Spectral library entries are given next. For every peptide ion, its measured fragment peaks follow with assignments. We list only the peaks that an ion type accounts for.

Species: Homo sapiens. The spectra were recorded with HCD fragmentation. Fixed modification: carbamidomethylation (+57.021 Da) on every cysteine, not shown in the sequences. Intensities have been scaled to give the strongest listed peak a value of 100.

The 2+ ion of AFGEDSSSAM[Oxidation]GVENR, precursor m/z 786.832
1) 175.1191 = 38 "y1"
2) 187.0717 = 21 "int. GE"
3) 191.1180 = 100 "a2"
4) 219.1129 = 53 "b2"
5) 276.1340 = 49 "b3"
6) 289.1613 = 38 "y2"
7) 302.0989 = 28 "int. GED"
8) 377.1818 = 19 "a4"
9) 405.1772 = 24 "b4"
10) 418.2049 = 66 "y3"
11) 520.2066 = 16 "b5"
12) 574.2964 = 66 "y5"
13) 657.3300 = 16 "y6-CH4SO"
14) 721.3281 = 47 "y6"
15) 728.3675 = 18 "y7-CH4SO"
16) 751.3141 = 15 "y14^2+"
17) 777.8297 = 16 "prec-H2O^2+"
18) 792.3705 = 36 "y7"
19) 815.4028 = 29 "y8-CH4SO"
20) 879.3989 = 76 "y8"
21) 966.4280 = 72 "y9"
22) 1053.4651 = 65 "y10"
23) 1104.4910 = 34 "y11-CH4SO"
24) 1168.4877 = 84 "y11"
25) 1354.5496 = 66 "y13"
Confidence in the match: 0.99

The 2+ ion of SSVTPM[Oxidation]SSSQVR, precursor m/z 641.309
1) 175.0717 = 6 "b2"
2) 175.1196 = 15 "y1"
3) 201.1238 = 14 "int. VT"
4) 245.0958 = 8 "int. PM[Oxidation]"
5) 256.1297 = 34 "b3-H2O"
6) 274.1401 = 11 "b3"
7) 288.1556 = 5 "int. SVT"
8) 357.1769 = 10 "b4-H2O"
9) 375.1880 = 28 "b4"
10) 422.2205 = 16 "y8-CH4SO^2+"
11) 454.2200 = 95 "y8^2+"
12) 472.7424 = 6 "y9-CH4SO^2+"
13) 489.2807 = 6 "y4"
14) 504.7433 = 28 "y9^2+"
15) 576.3146 = 8 "y5"
16) 663.3440 = 22 "y6"
17) 810.3823 = 8 "y7"
18) 843.4349 = 42 "y8-CH4SO"
19) 907.4308 = 100 "y8"
20) 944.4816 = 8 "y9-CH4SO"
21) 1008.4808 = 17 "y9"
Confidence in the match: 0.99

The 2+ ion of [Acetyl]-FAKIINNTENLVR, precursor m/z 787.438
1) 175.1187 = 16 "y1"
2) 199.1800 = 9 "int. II-CO"
3) 227.1753 = 6 "int. II"
4) 274.1866 = 6 "y2"
5) 389.2171 = 100 "b3"
6) 474.3067 = 4 "a4"
7) 501.3139 = 5 "y4"
8) 502.3002 = 18 "b4"
9) 630.3528 = 5 "y5"
10) 731.3973 = 10 "y6"
11) 845.4523 = 13 "y7"
12) 942.4622 = 7 "y8-NH3"
13) 959.4876 = 55 "y8"
14) 1055.5509 = 7 "b9-H2O"
15) 1072.5715 = 70 "y9"
16) 1185.6555 = 39 "y10"
Confidence in the match: 0.98

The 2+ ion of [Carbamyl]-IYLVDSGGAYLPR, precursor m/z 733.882
1) 129.1019 = 30 "a1"
2) 136.0753 = 76 "Y immonium"
3) 157.0966 = 34 "b1"
4) 175.1186 = 8 "y1"
5) 249.1593 = 16 "int. YL-CO"
6) 255.1445 = 20 "y2-NH3"
7) 272.1708 = 38 "y2"
8) 277.1537 = 21 "int. YL"
9) 320.1597 = 100 "b2"
10) 349.1509 = 4 "int. GGAY"
11) 368.2281 = 6 "y3-NH3"
12) 385.2570 = 8 "y3"
13) 433.2425 = 33 "b3"
14) 532.3108 = 5 "b4"
15) 548.3146 = 4 "y4"
16) 676.3785 = 7 "y6"
17) 820.4295 = 59 "y8"
18) 918.4299 = 5 "y9-NH3"
19) 935.4570 = 97 "y9"
20) 1034.5231 = 72 "y10"
21) 1147.6078 = 15 "y11"
22) 1310.6796 = 10 "y12"
Confidence in the match: 0.99